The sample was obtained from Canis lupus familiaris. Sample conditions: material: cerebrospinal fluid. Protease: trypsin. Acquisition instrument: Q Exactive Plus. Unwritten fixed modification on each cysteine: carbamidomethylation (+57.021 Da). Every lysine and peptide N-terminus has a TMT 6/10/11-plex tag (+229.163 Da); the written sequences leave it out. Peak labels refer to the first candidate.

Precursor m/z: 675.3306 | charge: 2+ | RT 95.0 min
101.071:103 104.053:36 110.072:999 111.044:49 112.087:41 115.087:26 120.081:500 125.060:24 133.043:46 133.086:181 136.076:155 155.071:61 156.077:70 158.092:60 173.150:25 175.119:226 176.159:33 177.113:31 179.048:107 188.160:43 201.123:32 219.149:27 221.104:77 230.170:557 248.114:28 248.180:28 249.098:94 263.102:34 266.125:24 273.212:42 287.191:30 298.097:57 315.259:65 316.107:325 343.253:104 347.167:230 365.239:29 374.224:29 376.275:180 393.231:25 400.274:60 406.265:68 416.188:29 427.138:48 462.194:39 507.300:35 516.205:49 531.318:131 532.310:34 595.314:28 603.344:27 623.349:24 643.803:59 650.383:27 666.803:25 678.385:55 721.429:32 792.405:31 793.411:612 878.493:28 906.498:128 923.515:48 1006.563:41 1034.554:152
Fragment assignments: 110.072 is imm(H), 793.411 is b5+, 230.170 is cleaved tag, 120.081 is imm(F), 316.107 is y2+, 1034.554 is b7+, 531.318 is b3+, 906.498 is b6+, 179.048 is y1+, 343.253 is b1+, 101.071 is imm(Q), 315.259 is a1+, 400.274 is b2+, 298.097 is y2-H2O+, 678.385 is b4+, 427.138 is y3-NH3+, 133.043 is imm(C(cam)), 1006.563 is a7+, 104.053 is imm(M), 263.102 is internal-FD, 266.125 is internal-QH
Peptide: LGMFDIQHC
ID confidence: 0.99
Mods: only the fixed ones
Theoretical neutral mass: 1348.6471 Da
Mass error: -0.3 ppm
Share of listed intensity explained: 63%
Cleavages seen: 8 of 8
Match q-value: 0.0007
Neutral mass: 1348.647 Da
Cleavage: one end was not made by the enzyme
Stretches of unproven order: none